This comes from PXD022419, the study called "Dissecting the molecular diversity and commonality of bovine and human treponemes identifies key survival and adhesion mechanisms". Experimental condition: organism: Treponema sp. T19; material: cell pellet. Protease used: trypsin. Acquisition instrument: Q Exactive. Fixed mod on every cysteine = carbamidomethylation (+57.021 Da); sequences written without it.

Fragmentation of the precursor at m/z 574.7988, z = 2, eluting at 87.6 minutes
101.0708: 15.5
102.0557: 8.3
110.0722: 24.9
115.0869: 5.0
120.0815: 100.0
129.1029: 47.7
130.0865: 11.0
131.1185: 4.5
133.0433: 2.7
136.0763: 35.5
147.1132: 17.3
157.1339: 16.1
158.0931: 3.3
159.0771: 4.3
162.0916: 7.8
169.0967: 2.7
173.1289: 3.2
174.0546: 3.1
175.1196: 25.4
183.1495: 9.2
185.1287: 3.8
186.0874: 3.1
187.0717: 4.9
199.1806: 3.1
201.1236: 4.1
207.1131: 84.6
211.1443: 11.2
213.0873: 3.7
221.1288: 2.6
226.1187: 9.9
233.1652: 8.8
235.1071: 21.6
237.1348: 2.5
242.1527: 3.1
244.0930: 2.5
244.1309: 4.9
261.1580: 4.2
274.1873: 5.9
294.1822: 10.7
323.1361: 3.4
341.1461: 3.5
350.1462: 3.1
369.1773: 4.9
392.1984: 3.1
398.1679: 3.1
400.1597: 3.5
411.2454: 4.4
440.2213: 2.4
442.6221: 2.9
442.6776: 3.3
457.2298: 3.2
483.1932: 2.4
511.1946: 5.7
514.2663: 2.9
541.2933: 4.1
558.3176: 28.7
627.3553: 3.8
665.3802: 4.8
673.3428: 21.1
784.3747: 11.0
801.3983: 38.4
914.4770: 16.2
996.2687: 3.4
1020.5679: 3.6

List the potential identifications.
SFIQDFHVR (99%)

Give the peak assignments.
175.1196  y_1
274.1873  y_2
411.2454  y_3
558.3176  y_4
673.3428  y_5
801.3983  y_6
914.4770  y_7
235.1071  b_2
158.0931  y_1-NH3
541.2933  y_4-NH3
784.3747  y_6-NH3
392.1984  y_6-H2O^2+
207.1131  a_2
233.1652  int. FI-CO
237.1348  int. HV
244.0930  int. QD
261.1580  int. FI
400.1597  int. DFH
101.0708  imm. Q
110.0722  imm. H
120.0815  imm. F